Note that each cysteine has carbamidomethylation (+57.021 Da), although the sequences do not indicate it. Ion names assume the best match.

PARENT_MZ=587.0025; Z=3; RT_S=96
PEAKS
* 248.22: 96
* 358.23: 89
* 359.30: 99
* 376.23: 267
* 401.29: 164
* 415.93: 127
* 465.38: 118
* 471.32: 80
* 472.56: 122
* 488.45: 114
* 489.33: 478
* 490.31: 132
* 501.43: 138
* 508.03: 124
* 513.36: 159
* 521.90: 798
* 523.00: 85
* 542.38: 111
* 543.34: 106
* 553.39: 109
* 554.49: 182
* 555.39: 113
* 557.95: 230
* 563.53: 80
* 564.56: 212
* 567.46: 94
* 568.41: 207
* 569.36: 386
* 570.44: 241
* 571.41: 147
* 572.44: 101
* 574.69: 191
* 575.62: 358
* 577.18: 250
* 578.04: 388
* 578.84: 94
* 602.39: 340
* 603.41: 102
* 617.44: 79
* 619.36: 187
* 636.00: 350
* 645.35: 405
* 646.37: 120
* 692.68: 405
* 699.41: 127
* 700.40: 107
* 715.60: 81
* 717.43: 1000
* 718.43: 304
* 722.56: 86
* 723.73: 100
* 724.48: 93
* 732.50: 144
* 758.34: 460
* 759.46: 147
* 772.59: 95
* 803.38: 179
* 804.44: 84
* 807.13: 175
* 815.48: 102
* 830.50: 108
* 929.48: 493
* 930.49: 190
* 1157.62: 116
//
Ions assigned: y2 +TK (248.22), y3 +Q (376.23), y4 +L (489.33), y5 +L (602.39), y6 +D (717.43), y7 +L (830.50), y7^2+ (415.93), y9^2+ +GN (501.43), y10^2+ +I (557.95), b6 (645.35), b7 +I (758.34), b8 +G (815.48), b9 +N (929.48), b9^2+ (465.38), b10^2+ +L (521.90), b11 +D (1157.62), b12^2+ +L (636.00), b13^2+ +L (692.68), b15^2+ +QT (807.13), y3-H2O (358.23), y4-H2O (471.32), y6-H2O (699.41), a6 (617.44), y4 isotope (490.31), y5 isotope (603.41), b6 isotope (646.37), y6 isotope (718.43), b7 isotope (759.46), b9 isotope (930.49)
Peptide: TPLYGIIGNLDLLQTK
Assignment confidence: confident, 99%
Chemical formula: C81H135N19O24; Calculated monoisotopic mass: 1757.9927 Da; Error: -4.0 ppm; Share of listed intensity explained: 58%; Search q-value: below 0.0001; Measured neutral mass: 1757.986 Da

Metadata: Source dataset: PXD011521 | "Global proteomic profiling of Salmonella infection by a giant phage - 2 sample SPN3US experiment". Proteolysis: trypsin. Acquisition instrument: LTQ Orbitrap Velos. Fragment tolerance: 0.5 m/z.